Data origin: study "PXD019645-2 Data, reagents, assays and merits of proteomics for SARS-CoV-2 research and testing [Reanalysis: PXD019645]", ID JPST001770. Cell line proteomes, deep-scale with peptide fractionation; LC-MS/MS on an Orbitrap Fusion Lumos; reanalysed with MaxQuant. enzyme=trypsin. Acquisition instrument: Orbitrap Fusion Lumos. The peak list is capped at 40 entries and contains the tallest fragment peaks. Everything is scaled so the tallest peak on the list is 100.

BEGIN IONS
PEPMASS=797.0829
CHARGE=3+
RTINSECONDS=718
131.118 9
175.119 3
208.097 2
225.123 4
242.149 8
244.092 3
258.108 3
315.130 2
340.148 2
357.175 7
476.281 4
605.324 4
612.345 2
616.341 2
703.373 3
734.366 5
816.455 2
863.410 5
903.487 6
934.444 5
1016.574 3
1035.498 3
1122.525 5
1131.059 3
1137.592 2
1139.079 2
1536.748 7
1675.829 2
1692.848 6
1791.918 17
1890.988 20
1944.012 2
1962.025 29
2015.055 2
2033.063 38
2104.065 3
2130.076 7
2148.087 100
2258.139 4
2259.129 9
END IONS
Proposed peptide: LQDAAVVRPGFLSTAEEETLSR 99%
Modifications: none
Molecular formula: C103H169N29O36
Calculated monoisotopic mass: 2388.2285 Da
Precursor mass error: -0.7 ppm
Explained intensity: 88%
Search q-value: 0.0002
Precursor neutral mass: 2388.227 Da
Order taken from the database: L1-Q2, P9-L12, T19-S21
Fragment ions:
175.119	y1
225.123	b2-NH3
242.149	b2
244.092	int. QD
258.108	int. DAA
315.130	int. QDA
340.148	b3-NH3
357.175	b3
476.281	y4
605.324	y5
734.366	y6
863.410	y7
934.444	y8
1035.498	y9
1122.525	y10
1536.748	y14
1675.829	y15-NH3
1692.848	y15
1791.918	y16
1890.988	y17
1944.012	y18-H2O
1962.025	y18
2015.055	y19-H2O
2033.063	y19
2130.076	y20-H2O
2148.087	y20
2258.139	y21-H2O
2259.129	y21-NH3